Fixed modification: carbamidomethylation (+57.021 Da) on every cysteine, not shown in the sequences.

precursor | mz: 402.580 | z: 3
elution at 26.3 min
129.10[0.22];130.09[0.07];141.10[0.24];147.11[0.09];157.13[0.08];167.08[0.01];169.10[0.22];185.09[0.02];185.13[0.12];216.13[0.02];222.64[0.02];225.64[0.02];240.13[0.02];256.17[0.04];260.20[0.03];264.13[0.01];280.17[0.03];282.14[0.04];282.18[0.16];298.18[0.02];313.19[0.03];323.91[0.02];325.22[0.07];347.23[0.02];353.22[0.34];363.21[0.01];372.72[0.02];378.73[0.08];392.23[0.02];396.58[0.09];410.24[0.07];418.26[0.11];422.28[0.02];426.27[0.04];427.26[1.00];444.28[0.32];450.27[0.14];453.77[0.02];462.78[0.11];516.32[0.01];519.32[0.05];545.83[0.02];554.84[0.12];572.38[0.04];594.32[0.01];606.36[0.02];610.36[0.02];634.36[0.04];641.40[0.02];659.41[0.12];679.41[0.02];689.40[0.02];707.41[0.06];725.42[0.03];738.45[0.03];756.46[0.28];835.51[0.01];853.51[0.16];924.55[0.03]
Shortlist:
  PALAPPSKPSLK - secure
PTMs: none | Order not shown by the fragments: none
Explained peaks: 129.10 = y1-H2O; 130.09 = y1-NH3; 141.10 = a2; 147.11 = y1; 157.13 = internal AL-CO; 167.08 = internal PS-H2O; 169.10 = b2; 185.09 = internal PS; 185.13 = internal AL; 216.13 = internal SK; 222.64 = y4++; 256.17 = internal ALA; 260.20 = y2; 264.13 = internal PPS-H2O; 280.17 = internal PSL-H2O; 282.14 = internal PPS; 282.18 = b3; 298.18 = internal PSL; 313.19 = internal PSK; 325.22 = a4; 347.23 = y3; 353.22 = b4; 372.72 = b8-H2O++; 378.73 = y7++; 396.58 = precursor-H2O+++; 410.24 = internal PPSK; 418.26 = y8-H2O++; 422.28 = a5; 426.27 = y4-H2O; 427.26 = y8++; 444.28 = y4; 450.27 = b5; 453.77 = y9-H2O++; 462.78 = y9++; 519.32 = y10++; 545.83 = y11-H2O++; 554.84 = y11++; 572.38 = y5; 594.32 = internal PPSKPS; 606.36 = a7; 610.36 = internal PSKPSL; 634.36 = b7; 641.40 = y6-H2O; 659.41 = y6; 738.45 = y7-H2O; 756.46 = y7; 835.51 = y8-H2O; 853.51 = y8; 924.55 = y9

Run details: Tandem mass spectra were obtained by HCD. The peptides are synthetic standards.